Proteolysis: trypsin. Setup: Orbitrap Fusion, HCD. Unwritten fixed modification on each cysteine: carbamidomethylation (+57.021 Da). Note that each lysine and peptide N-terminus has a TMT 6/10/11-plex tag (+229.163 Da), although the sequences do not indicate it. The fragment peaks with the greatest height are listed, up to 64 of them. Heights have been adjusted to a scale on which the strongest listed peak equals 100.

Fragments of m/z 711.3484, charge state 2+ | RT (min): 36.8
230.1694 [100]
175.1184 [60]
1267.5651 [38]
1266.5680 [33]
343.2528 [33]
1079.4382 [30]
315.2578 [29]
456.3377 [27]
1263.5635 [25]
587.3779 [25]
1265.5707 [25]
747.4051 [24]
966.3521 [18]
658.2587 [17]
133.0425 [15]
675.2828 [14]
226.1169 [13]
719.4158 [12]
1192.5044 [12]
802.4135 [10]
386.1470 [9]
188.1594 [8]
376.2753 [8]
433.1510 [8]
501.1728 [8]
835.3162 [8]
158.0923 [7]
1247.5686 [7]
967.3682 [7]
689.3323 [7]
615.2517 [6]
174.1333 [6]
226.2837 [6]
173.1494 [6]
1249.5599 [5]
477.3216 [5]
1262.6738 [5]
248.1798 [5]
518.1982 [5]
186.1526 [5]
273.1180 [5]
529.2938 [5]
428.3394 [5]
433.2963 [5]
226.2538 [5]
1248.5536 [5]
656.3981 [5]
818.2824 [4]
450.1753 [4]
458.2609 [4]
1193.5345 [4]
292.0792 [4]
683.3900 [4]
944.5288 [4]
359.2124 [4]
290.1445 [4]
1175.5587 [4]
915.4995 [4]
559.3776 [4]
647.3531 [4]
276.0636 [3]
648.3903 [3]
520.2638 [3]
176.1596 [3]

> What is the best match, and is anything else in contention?
1. IIMCPQCDR: 99%

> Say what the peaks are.
y1 (175.1184), y2 (290.1445), y3 (450.1753), y5 (675.2828), y6 (835.3162), y7 (966.3521), y8 (1079.4382), b1 (343.2528), b2 (456.3377), b3 (587.3779), b4 (747.4051), b8 (1247.5686), y1-NH3 (158.0923), y2-NH3 (273.1180), y3-NH3 (433.1510), y5-NH3 (658.2587), y6-NH3 (818.2824), a1 (315.2578), a2 (428.3394), a3 (559.3776), a4 (719.4158), int. PQ (226.1169), int. CD (276.0636), int. MC (292.0792), int. CPQ (386.1470), int. PQCD (501.1728), C(cam) immonium (133.0425), whole tag (230.1694)

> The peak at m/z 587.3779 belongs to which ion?
m/z 587.3779 is labelled b3, which refers to the first 3 residues (IIM), charge 1+.

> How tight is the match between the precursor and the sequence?
The calculated m/z is 711.3487, so the error is -0.4 ppm.

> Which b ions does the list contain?
b1, b2, b3, b4 and b8.

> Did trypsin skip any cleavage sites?
There are none.